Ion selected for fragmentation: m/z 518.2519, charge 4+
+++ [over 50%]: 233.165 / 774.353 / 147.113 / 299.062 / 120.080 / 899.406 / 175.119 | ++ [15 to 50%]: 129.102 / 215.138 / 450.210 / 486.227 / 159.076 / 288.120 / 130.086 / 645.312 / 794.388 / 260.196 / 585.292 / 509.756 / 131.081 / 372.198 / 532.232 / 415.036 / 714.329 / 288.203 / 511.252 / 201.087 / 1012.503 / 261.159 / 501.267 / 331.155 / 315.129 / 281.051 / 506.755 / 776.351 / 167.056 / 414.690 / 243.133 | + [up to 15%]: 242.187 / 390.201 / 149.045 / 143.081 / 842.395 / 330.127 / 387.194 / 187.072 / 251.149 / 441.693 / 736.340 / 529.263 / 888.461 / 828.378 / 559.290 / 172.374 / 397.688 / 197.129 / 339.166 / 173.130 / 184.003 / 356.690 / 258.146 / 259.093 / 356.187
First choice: AATGEVISAEELGGAEVHC(+71.04)R (possible, 40%)
Neutral mass: 2068.978 Da
Matched peaks:
y1 +R 175.119
y3 +HC(+71.04) 486.227
y4 +V 585.292
y5 +E 714.329
y7 +GA 842.395
y8 +G 899.406
y8++ 450.210
y9 +L 1012.503
y9++ 506.755
b2 +AA 143.081
b6 529.263
y2-H2O 331.155
y8-NH3++ 441.693
b6-H2O 511.252
a6 501.267
int TGE 288.120
int GGAE 315.129
int AEE 330.127

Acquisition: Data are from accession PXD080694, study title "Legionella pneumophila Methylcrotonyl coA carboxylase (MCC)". The study covers Legionella pneumophila subsp. pneumophila and Legionella pneumophila subsp. pneumophila str. Philadelphia 1. Sample details: strain: Philadelphia 1 (ATCC 33152); extract: StrepXT affinity purification, SDS-PAGE gel band. Proteolysis: trypsin. Mass spectrometer: Orbitrap Exploris 240.